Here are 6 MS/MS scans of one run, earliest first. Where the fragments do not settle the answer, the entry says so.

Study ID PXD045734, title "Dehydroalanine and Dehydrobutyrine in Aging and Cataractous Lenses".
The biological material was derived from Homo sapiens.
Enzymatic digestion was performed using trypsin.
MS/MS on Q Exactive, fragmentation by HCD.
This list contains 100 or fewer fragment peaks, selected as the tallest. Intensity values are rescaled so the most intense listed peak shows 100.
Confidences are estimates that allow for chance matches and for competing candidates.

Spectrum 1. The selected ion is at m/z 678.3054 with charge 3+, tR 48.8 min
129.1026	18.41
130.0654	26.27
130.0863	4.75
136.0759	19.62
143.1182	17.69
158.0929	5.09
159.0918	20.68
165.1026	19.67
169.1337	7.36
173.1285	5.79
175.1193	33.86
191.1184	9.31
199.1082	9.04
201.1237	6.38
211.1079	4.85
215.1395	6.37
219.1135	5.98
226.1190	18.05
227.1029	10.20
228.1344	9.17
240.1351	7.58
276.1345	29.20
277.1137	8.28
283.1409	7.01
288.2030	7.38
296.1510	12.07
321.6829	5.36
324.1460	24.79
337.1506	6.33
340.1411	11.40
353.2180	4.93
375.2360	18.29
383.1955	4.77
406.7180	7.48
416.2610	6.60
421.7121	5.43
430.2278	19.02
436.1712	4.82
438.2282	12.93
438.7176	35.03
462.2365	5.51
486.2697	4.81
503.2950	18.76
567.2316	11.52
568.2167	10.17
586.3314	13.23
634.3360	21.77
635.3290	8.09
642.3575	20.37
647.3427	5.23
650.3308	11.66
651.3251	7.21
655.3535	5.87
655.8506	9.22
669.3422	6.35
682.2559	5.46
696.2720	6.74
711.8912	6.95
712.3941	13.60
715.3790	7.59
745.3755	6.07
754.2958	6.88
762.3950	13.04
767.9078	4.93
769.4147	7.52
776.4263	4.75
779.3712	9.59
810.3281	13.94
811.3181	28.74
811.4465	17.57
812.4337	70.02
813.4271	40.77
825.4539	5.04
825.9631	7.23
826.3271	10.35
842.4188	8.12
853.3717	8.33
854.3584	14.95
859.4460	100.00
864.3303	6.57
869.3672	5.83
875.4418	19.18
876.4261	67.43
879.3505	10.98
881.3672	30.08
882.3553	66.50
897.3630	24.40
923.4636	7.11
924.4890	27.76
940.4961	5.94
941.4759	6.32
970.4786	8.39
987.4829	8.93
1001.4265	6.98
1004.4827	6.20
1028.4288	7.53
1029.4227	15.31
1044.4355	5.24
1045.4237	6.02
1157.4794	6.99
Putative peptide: HWN[+0.9840]EWGAFQPQ[+0.9840]M[+15.9949]QSLR
Est. probability: 85%
Other possibilities: HWN[+0.9840]EWGAFQP[+15.9949]Q[+0.9840]MQSLR, probability 10%
Positional isomers that this scan does not fully resolve.
Modified residues: deamidation on N3, deamidation on Q11 and oxidation on M12
Backbone bonds with an ion: 13 of 15
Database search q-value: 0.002
Species: Homo sapiens
Order not fixed by the main ion series: H1-W2, N3-E4
Annotation (best match): 158.0929 (y1-NH3), 159.0918 (immonium W), 175.1193 (y1), 276.1345 (int. GAF), 288.2030 (y2), 296.1510 (a2), 324.1460 (b2), 375.2360 (y3), 406.7180 (y7-CH4SO++), 438.7176 (y7++), 486.2697 (y4-NH3), 503.2950 (y4), 568.2167 (b4), 586.3314 (y5-CH4SO), 650.3308 (y5), 715.3790 (y6-CH4SO), 754.2958 (b5), 779.3712 (y6), 811.3181 (b6), 854.3584 (a7), 876.4261 (y7), 882.3553 (b7), 1001.4265 (a8), 1004.4827 (y8), 1029.4227 (b8), 1157.4794 (b9)

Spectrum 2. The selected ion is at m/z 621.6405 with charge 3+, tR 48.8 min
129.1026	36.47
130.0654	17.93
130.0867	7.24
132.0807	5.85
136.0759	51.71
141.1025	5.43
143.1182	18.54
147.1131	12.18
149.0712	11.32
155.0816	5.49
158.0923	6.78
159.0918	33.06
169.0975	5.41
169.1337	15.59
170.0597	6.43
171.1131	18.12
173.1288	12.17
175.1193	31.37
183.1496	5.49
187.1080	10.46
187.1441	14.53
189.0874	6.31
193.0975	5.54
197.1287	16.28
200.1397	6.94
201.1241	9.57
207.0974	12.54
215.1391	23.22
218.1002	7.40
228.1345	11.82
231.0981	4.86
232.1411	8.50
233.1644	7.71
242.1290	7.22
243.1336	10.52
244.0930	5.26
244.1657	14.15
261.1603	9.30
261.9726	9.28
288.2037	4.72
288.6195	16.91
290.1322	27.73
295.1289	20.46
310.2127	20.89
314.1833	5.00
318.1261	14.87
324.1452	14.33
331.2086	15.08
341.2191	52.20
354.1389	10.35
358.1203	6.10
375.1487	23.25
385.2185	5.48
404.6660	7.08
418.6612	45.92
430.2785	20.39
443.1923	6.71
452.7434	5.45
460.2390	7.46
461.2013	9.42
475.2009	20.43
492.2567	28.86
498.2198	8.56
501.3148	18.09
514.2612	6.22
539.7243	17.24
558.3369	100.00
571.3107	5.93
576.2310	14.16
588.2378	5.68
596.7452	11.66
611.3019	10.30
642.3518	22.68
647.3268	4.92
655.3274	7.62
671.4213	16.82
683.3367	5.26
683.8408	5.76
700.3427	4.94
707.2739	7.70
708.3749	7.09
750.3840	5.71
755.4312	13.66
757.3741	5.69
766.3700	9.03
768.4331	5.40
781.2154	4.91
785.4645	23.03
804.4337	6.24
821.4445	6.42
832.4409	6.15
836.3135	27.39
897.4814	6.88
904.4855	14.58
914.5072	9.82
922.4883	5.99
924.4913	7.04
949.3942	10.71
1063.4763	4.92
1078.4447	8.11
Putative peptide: HWHDMELQ[+0.9840]NLGAVVGR
Est. probability: 99%
Modified residues: deamidation on Q8
Backbone bonds with an ion: 14 of 15
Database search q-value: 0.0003
Species: Homo sapiens
Order not fixed by the main ion series: H1-W2
Annotation: 158.0923 (y1-NH3), 159.0918 (immonium W), 175.1193 (y1), 228.1345 (int. GAV), 232.1411 (y2), 288.6195 (b4++), 314.1833 (y3-NH3), 324.1452 (b2), 331.2086 (y3), 341.2191 (int. LGAV), 354.1389 (b5++), 418.6612 (b6++), 430.2785 (y4), 443.1923 (b3-H2O), 461.2013 (b3), 475.2009 (b7++), 501.3148 (y5), 539.7243 (b8++), 558.3369 (y6), 576.2310 (b4), 588.2378 (b9-NH3++), 596.7452 (b9++), 671.4213 (y7), 707.2739 (b5), 768.4331 (y8-NH3), 785.4645 (y8), 836.3135 (b6), 897.4814 (y9-NH3), 914.5072 (y9), 949.3942 (b7), 1078.4447 (b8)

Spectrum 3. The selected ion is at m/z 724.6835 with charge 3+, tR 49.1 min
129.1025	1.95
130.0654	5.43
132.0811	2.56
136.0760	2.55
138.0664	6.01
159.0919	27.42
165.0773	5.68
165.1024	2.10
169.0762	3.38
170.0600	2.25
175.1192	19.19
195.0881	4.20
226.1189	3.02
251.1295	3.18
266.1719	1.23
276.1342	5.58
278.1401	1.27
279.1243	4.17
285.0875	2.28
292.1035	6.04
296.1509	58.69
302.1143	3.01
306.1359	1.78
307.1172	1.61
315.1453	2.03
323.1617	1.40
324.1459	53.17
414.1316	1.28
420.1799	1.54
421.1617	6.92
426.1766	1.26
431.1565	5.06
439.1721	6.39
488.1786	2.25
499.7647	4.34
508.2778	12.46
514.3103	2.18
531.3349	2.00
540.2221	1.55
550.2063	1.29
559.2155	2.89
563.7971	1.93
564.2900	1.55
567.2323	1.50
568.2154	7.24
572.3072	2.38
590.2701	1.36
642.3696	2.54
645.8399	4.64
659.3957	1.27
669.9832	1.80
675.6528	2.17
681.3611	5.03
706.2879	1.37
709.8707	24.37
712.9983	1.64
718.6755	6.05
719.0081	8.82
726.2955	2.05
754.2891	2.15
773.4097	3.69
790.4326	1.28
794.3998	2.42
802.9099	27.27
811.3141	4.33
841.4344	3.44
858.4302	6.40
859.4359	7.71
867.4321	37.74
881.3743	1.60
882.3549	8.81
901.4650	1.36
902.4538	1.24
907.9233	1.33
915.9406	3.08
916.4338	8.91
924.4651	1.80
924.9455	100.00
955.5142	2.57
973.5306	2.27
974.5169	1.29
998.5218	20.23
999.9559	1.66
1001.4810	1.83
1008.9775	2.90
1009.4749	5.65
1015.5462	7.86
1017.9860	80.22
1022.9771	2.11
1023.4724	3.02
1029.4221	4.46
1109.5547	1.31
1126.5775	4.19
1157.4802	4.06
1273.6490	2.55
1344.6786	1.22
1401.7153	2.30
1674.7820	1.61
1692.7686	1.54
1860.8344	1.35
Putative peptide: HWN[+0.9840]EWGAFQPQMQSLRR
Est. probability: 99%
Modified residues: deamidation on N3
Backbone bonds with an ion: 13 of 16
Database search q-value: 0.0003
Species: Homo sapiens
Order not fixed by the main ion series: P10-Q11, S14-R16
Annotation: 159.0919 (immonium W), 175.1192 (y1), 226.1189 (int. QP), 266.1719 (y4++), 276.1342 (int. FQ), 296.1509 (a2), 302.1143 (int. WN[+0.9840]), 306.1359 (b2-H2O), 315.1453 (int. WGA), 324.1459 (b2), 421.1617 (b3-H2O), 431.1565 (int. WN[+0.9840]E), 439.1721 (b3), 488.1786 (int. N[+0.9840]EWG), 499.7647 (y8-NH3++), 508.2778 (y8++), 514.3103 (y4-NH3), 531.3349 (y4), 540.2221 (a4), 550.2063 (b4-H2O), 563.7971 (y9-NH3++), 568.2154 (b4), 572.3072 (y9++), 642.3696 (y5-NH3), 645.8399 (y10++), 659.3957 (y5), 681.3611 (y11++), 709.8707 (y12++), 718.6755 (precursor-H2O+++), 719.0081 (precursor-NH3+++), 726.2955 (a5), 754.2891 (b5), 773.4097 (y6-NH3), 790.4326 (y6), 794.3998 (y13-NH3++), 802.9099 (y13++), 811.3141 (b6), 858.4302 (y14-H2O++), 867.4321 (y14++), 882.3549 (b7), 901.4650 (y7-NH3), 915.9406 (y15-H2O++), 916.4338 (y15-NH3++), 924.9455 (y15++), 998.5218 (y8-NH3), 1008.9775 (y16-H2O++), 1009.4749 (y16-NH3++), 1015.5462 (y8), 1017.9860 (y16++), 1029.4221 (b8), 1126.5775 (y9-NH3), 1157.4802 (b9), 1273.6490 (y10-NH3), 1344.6786 (y11-NH3), 1401.7153 (y12-NH3)

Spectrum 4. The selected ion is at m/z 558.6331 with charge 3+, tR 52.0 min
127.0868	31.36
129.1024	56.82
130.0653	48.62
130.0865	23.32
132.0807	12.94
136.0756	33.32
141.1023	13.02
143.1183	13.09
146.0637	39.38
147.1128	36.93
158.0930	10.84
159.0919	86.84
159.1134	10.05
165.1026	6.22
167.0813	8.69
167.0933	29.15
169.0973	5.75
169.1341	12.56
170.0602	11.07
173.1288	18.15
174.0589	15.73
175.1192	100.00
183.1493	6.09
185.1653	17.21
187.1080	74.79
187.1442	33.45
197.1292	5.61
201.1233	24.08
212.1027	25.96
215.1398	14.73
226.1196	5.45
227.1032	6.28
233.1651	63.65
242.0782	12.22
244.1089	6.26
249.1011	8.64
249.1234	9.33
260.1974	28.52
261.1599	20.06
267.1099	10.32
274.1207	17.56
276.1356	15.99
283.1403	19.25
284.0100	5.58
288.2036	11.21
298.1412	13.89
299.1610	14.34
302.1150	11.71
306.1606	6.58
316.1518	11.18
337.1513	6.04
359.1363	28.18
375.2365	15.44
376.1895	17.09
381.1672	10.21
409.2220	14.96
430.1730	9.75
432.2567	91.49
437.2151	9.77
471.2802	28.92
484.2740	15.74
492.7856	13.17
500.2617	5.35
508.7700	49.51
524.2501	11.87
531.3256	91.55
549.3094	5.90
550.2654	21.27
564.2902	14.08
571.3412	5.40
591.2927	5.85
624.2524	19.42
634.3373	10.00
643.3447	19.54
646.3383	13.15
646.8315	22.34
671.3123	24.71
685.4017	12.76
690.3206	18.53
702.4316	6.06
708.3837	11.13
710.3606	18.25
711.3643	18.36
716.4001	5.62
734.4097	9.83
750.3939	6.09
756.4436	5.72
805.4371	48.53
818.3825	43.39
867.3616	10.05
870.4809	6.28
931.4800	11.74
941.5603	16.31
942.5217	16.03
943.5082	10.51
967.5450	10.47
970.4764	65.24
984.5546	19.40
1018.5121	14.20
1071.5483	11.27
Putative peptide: FLDWGAPNAK[+43.0058]VGSLR
Est. probability: 90%
Modified residues: carbamylation on K10
Backbone bonds with an ion: 9 of 14
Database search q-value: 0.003
Species: Homo sapiens
Order not fixed by the main ion series: F1-L2, W4-A6, P7-A9
Annotation: 158.0930 (y1-NH3), 159.0919 (immonium W), 175.1192 (y1), 226.1196 (int. GAP), 233.1651 (a2), 261.1599 (b2), 283.1403 (int. APN), 288.2036 (y2), 359.1363 (int. DWG), 375.2365 (y3), 376.1895 (b3), 430.1730 (int. DWGA), 432.2567 (y4), 484.2740 (y9-NH3++), 492.7856 (y9++), 531.3256 (y5), 685.4017 (y6-NH3), 690.3206 (b6), 702.4316 (y6), 750.3939 (b14++), 756.4436 (y7-NH3), 870.4809 (y8-NH3), 967.5450 (y9-NH3), 984.5546 (y9)

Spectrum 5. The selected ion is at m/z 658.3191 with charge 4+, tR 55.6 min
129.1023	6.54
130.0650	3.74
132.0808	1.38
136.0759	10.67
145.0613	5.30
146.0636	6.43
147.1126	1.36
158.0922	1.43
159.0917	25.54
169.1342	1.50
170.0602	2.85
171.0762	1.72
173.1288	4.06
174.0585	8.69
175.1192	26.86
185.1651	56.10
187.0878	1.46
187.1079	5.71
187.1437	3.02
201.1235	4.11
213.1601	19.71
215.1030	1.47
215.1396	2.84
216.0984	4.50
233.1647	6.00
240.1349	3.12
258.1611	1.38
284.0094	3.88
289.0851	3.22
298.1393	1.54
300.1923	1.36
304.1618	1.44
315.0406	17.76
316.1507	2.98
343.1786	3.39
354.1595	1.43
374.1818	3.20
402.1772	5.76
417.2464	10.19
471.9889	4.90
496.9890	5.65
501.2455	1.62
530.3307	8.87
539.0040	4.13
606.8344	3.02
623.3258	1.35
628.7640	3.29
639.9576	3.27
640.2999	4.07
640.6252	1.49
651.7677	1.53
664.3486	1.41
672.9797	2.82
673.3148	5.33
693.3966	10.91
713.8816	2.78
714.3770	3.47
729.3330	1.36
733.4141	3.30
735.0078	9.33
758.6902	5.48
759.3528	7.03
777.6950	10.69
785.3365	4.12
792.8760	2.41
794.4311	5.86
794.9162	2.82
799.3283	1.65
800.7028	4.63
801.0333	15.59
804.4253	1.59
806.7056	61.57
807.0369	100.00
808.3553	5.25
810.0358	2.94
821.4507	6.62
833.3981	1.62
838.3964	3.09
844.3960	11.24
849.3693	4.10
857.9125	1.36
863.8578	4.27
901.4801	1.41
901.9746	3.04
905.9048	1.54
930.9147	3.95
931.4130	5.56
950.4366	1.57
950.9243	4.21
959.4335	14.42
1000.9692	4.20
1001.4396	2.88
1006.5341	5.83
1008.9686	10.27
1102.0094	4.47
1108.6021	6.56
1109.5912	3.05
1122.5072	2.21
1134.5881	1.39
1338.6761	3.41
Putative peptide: VLSGAWVGFEHAGFQGQQYILER plus a calcium ion in place of two protons (+37.947 Da), site not determined
Est. probability: 90%
Species: Homo sapiens
Annotation: 136.0759 (immonium Y), 145.0613 (int. SG), 158.0922 (y1-NH3), 159.0917 (immonium W), 173.1288 (int. LS-CO), 175.1192 (y1), 185.1651 (a2), 201.1235 (int. LS), 213.1601 (b2), 216.0984 (int. SGA), 300.1923 (b3), 304.1618 (y2), 343.1786 (int. WVG), 402.1772 (int. SGAW), 417.2464 (y3), 530.3307 (y4), 639.9576 (y16+++), 672.9797 (y17+++), 673.3148 (y17+++ M+1), 693.3966 (y5), 735.0078 (y18+++), 758.6902 (y19+++), 777.6950 (y20+++), 804.4253 (y6-NH3), 806.7056 (y21+++), 807.0369 (y21+++ M+1), 821.4507 (y6), 844.3960 (y22+++), 930.9147 (y15++), 931.4130 (y15++ M+1), 950.4366 (y16-H2O++), 950.9243 (y16-NH3++), 959.4335 (y16++), 1006.5341 (y8), 1008.9686 (y17++), 1102.0094 (y18++), 1134.5881 (y9), 1338.6761 (y11)

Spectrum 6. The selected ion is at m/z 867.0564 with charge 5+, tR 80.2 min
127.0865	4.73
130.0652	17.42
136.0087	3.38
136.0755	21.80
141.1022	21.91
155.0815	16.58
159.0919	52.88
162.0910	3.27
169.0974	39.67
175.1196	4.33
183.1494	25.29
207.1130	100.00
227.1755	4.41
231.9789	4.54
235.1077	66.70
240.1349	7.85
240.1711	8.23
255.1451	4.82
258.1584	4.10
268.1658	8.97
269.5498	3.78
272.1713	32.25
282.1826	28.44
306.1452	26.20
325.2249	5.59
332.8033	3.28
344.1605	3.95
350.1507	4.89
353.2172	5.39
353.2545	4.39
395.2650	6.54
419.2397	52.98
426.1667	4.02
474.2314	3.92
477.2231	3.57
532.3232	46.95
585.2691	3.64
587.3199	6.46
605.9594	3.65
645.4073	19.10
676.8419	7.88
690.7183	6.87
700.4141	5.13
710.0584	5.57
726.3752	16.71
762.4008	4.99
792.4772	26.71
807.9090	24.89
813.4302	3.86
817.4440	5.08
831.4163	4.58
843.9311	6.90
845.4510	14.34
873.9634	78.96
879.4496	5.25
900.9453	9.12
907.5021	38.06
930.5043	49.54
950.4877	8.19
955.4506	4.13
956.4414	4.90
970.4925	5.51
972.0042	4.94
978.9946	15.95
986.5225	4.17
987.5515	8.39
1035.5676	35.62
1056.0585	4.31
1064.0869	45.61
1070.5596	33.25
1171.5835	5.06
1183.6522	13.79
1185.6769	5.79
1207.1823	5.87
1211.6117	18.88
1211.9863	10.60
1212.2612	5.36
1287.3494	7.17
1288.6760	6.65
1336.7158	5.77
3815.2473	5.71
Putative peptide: no reliable match